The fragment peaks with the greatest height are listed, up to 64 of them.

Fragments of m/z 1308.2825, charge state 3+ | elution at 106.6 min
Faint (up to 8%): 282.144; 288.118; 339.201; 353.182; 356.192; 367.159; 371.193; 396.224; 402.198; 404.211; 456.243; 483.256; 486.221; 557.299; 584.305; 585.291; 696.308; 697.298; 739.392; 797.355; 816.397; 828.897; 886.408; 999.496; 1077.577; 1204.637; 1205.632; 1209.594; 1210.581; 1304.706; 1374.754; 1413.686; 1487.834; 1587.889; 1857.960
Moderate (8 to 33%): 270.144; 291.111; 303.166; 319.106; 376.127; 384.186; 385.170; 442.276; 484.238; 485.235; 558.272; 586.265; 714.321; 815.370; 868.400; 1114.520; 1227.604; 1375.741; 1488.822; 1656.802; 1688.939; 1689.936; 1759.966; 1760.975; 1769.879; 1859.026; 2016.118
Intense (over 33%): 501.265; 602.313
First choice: (cam)-TC(cam)GPLQTALDLWKDISFNYTSTDTSDFSVTPTANV, 30%
Neutral mass: 3921.826 Da
Annotation: {"270.14": "PTA internal", "291.11": "a(2)", "303.17": "y(3)", "319.11": "b(2)", "339.20": "PLQ internal", "371.19": "TPTA internal", "376.13": "b(3)", "384.19": "PTAN internal", "396.22": "GPLQ internal", "404.21": "y(4)", "483.26": "y(5)-H2O", "484.24": "y(5)-NH3", "501.27": "y(5)", "558.27": "a(5)", "584.31": "y(6)-H2O", "585.29": "y(6)-NH3", "586.27": "b(5)", "602.31": "y(6)", "696.31": "b(6)-H2O", "697.30": "b(6)-NH3", "714.32": "b(6)", "797.36": "b(7)-H2O", "815.37": "b(7)", "828.90": "b(14) 2+", "868.40": "b(8)-H2O", "886.41": "b(8)", "999.50": "b(9)", "1114.52": "b(10)", "1209.59": "b(11)-H2O", "1210.58": "b(11)-NH3", "1227.60": "b(11)", "1413.69": "b(12)", "1656.80": "b(14)", "1769.88": "b(15)"}

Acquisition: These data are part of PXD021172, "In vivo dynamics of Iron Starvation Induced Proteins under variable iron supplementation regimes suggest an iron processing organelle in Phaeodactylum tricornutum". The material is from Phaeodactylum tricornutum. Sample details: material: cells. The protease used was trypsin. MS used: Q Exactive Plus.